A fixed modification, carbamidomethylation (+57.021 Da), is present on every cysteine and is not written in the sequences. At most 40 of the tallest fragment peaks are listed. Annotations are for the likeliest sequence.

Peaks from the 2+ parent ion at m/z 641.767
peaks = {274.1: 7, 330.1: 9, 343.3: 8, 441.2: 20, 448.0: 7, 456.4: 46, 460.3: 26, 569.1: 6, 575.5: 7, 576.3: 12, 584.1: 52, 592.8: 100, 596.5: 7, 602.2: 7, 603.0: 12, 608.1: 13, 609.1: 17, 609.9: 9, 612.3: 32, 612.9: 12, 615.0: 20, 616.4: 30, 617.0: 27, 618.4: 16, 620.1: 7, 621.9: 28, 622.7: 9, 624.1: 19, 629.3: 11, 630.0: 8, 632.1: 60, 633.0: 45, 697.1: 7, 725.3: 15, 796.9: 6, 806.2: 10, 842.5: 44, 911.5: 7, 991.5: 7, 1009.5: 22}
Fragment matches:
460.3,y4+
616.4,y6+
842.5,y8+
1009.5,y9+
274.1,b2+
441.2,b3+
911.5,y9-H3PO4+
991.5,y9-H2O+
456.4,y9-H3PO4++
343.3,b3-H3PO4+
725.3,b7-H3PO4+
592.8,prec-H3PO4++
ID: CLS(+79.97)PEGVNGNR 0.90
Formula: C47H80N17O21PS
Bond coverage: 4 of 10
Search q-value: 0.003
Protein: Serine/threonine-protein kinase DCLK2 (Dclk2, Q6PGN3)
Measured neutral mass: 1281.519 Da
Residues whose order the peaks leave open: C1-L2, P4-E5, G6-V7, N8-R11

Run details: Sample organism: Mus musculus. The sample: material: secondary neurospheres (neural stem cells). Proteins were subjected to digestion with trypsin. The experiment used LTQ Orbitrap as its mass spectrometer. MS2 resolution: low (0.5 m/z tolerance).